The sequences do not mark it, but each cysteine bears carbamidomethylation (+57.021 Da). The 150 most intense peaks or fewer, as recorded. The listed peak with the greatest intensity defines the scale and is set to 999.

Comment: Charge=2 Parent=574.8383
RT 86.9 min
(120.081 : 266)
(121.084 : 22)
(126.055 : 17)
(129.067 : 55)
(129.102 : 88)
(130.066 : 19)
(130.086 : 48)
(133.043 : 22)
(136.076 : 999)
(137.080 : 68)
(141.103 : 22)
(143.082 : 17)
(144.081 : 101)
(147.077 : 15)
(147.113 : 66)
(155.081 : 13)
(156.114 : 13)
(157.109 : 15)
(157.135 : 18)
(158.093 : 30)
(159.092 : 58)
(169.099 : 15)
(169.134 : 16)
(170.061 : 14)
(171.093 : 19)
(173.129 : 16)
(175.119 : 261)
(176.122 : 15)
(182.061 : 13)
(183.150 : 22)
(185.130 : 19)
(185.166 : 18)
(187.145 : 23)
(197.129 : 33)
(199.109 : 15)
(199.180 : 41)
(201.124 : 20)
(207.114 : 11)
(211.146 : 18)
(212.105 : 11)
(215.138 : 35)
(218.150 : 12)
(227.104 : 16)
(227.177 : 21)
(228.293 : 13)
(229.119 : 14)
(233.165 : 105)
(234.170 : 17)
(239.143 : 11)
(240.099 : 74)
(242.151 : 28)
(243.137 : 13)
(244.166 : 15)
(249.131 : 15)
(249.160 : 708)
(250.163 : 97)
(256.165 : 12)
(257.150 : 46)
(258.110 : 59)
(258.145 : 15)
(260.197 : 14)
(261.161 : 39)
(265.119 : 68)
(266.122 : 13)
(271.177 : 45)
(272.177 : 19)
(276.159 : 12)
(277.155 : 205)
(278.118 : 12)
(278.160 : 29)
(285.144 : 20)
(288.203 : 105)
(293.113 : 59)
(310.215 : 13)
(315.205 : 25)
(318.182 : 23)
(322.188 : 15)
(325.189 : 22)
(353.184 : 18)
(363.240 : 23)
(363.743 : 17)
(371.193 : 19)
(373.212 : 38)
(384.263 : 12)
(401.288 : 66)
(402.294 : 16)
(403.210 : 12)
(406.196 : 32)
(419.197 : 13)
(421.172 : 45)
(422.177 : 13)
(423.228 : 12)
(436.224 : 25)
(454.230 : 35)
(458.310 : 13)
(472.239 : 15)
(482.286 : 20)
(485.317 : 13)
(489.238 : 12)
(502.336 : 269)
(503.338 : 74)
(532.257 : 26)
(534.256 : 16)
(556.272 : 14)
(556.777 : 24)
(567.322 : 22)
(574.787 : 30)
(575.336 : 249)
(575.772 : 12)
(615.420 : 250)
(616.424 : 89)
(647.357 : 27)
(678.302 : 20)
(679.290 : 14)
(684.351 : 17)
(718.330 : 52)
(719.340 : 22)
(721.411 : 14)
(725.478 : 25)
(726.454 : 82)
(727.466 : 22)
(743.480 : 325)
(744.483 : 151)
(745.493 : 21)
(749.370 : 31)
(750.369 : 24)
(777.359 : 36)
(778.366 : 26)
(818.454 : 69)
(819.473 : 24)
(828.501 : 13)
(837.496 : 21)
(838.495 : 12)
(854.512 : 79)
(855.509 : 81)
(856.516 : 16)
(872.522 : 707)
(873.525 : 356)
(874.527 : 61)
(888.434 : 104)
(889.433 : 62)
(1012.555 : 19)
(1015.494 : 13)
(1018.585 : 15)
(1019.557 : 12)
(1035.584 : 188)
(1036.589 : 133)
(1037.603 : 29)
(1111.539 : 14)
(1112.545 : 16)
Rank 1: LYEQLTILR (confident, 99%)
Modifications: none | Monoisotopic mass: 1147.6601 Da | Share of listed intensity explained: 68% | Backbone bonds with an ion: 8 of 8 | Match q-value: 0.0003 | Protein match: Pyruvate dehydrogenase E1 component subunit alpha (l(b002), A5JTL8) | Protein positions: 67-75 | Organism: Bombyx mori
Interpreted peaks:
Imm-Y: 136.076
Imm-Y M+1: 137.080
y1-H2O: 157.109
y1-NH3: 158.093
y1: 175.119
y1 M+1: 176.122
int. LT-CO: 187.145
int. LT-H2O: 197.129
int. IL-CO: 199.180
int. LT: 215.138
int. IL: 227.177
int. EQ-H2O: 240.099
int. QL: 242.151
a2: 249.160
a2 M+1: 250.163
int. EQ: 258.110
int. YE-CO: 265.119
int. YE-CO M+1: 266.122
y2-NH3: 271.177
b2: 277.155
b2 M+1: 278.160
y2: 288.203
int. YE: 293.113
int. EQL-H2O: 353.184
y6-H2O++: 363.240
y6-H2O++ M+1: 363.743
int. EQL: 371.193
y3-NH3: 384.263
y3: 401.288
y3 M+1: 402.294
b3: 406.196
int. YEQ: 421.172
int. YEQ M+1: 422.177
int. EQLT: 472.239
y4: 502.336
y4 M+1: 503.338
b4: 534.256
y5: 615.420
y5 M+1: 616.424
y6-NH3: 726.454
y6: 743.480
y6 M+1: 744.483
y6 M+2: 745.493
y7-H2O: 854.512
y7-H2O M+1: 855.509
y7-H2O M+2: 856.516
y7: 872.522
y7 M+1: 873.525
y7 M+2: 874.527
y8: 1035.584
y8 M+1: 1036.589

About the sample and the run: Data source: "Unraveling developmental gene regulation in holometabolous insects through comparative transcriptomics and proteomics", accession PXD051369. Sample source (organism): Bombyx mori. The sample: material: whole animal; time: pupa, day 3 post-pupation; stage: pupa. Proteolysis was carried out with trypsin. Note that the data were acquired on Orbitrap Exploris 480 with HCD fragmentation.